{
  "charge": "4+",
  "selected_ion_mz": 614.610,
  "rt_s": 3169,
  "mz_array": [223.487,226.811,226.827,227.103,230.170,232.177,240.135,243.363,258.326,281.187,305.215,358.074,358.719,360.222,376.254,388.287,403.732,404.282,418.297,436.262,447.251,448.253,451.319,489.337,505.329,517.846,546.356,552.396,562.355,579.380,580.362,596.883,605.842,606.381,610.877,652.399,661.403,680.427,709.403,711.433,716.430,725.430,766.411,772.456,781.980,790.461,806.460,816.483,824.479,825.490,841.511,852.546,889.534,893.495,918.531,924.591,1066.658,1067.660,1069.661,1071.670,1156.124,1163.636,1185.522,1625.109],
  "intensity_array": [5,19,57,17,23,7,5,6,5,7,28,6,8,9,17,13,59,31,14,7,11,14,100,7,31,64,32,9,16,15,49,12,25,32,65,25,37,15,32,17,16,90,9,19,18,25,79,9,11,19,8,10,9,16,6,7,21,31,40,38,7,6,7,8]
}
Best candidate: (+304.21)-VTPK(+304.21)GETQLSPEEK(+304.21)
Estimated probability: 99%
Also possible: none found
Mods: a TMTpro tag on the N-terminus, a TMTpro tag on K4 and a TMTpro tag on K14
Chemical formula: C90[13C]21H186N20[15N]6O34
Calculated monoisotopic mass: 2454.4151 Da
Intensity explained: 58%
Cleavages seen: 12 of 13
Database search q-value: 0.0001
Source protein: DNA-directed RNA polymerase subunit beta (rpoB, Q6MJ09)
Position in protein: 909-922
Species: Bdellovibrio bacteriovorus
Labelled peaks:
y1 451.32
b8^2+ 725.43
y4 806.46
b6^2+ 610.88
b4^2+ 517.85
y4^2+ 403.73
y2 580.36
b7^2+ 661.40
b5^2+ 546.36
y3 709.40
b2 505.33
b1 404.28
whole tag 305.22
b7-H2O^2+ 652.40
b10^2+ 825.49
b9^2+ 781.98
int. PE 227.10
y2-H2O 562.36
y5 893.50
b8-H2O^2+ 716.43
y5^2+ 447.25
b10-H2O^2+ 816.48

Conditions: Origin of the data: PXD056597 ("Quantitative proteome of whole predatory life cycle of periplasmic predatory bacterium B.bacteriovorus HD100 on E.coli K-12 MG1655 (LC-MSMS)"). The sample was obtained from Bdellovibrio bacteriovorus HD100. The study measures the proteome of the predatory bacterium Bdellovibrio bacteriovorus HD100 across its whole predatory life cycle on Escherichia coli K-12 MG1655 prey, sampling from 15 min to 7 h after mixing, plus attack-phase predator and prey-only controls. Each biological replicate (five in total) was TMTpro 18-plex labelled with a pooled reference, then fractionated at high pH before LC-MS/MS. Peptides were generated by digestion with trypsin. Mass spectrometer: Orbitrap Fusion Lumos.